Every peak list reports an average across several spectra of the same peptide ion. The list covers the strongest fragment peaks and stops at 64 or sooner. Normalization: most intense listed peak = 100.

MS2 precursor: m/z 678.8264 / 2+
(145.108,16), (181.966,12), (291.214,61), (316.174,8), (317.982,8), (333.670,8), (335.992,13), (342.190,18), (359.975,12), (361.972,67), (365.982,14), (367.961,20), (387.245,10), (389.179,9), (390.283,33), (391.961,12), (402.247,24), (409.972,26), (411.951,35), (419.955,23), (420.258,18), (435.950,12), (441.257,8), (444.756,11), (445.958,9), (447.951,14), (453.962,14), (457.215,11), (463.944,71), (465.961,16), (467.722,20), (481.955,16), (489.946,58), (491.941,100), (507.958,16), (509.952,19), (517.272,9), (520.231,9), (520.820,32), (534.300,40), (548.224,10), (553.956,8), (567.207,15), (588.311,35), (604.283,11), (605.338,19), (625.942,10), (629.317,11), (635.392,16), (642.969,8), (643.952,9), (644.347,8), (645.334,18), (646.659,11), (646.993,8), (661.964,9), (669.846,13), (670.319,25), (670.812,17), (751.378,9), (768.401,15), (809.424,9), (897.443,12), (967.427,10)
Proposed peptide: [iTRAQ4plex]-ENC[Carbamidomethyl]FQNEK[iTRAQ4plex] [0.99]
Mods: an iTRAQ 4-plex tag on the N-terminus, carbamidomethylation on C3 and an iTRAQ 4-plex tag on K8 | Molecular formula: C51[13C]6H89N15[15N]2O19S | Monoisotopic mass: 1355.6383 Da | Intensity explained: 21% | Bonds covered: 4 of 7
Matched peaks:
(145.108,16) = cleaved tag, (181.966,12) = ?, (291.214,61) = y1, (316.174,8) = ?, (317.982,8) = ?, (333.670,8) = ?, (335.992,13) = ?, (342.190,18) = ?, (359.975,12) = ?, (361.972,67) = ?, (365.982,14) = ?, (367.961,20) = ?, (387.245,10) = ?, (389.179,9) = ?, (390.283,33) = ?, (391.961,12) = ?, (402.247,24) = y2-H2O, (409.972,26) = ?, (411.951,35) = ?, (419.955,23) = ?, (420.258,18) = y2, (435.950,12) = ?, (441.257,8) = ?, (444.756,11) = ?, (445.958,9) = ?, (447.951,14) = ?, (453.962,14) = ?, (457.215,11) = ?, (463.944,71) = ?, (465.961,16) = ?, (467.722,20) = ?, (481.955,16) = ?, (489.946,58) = ?, (491.941,100) = ?, (507.958,16) = ?, (509.952,19) = ?, (517.272,9) = y3-NH3, (520.231,9) = a3, (520.820,32) = ?, (534.300,40) = y3, (548.224,10) = b3, (553.956,8) = ?, (567.207,15) = ?, (588.311,35) = ?, (604.283,11) = ?, (605.338,19) = ?, (625.942,10) = ?, (629.317,11) = ?, (635.392,16) = ?, (642.969,8) = ?, (643.952,9) = ?, (644.347,8) = y4-H2O, (645.334,18) = y4-NH3, (646.659,11) = ?, (646.993,8) = ?, (661.964,9) = ?, (669.846,13) = ?, (670.319,25) = p-NH3^2, (670.812,17) = p-NH3^2 13C, (751.378,9) = ?, (768.401,15) = ?, (809.424,9) = y5, (897.443,12) = ?, (967.427,10) = ?

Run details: The sample was taken from Plasmodium falciparum. Fragmentation = HCD.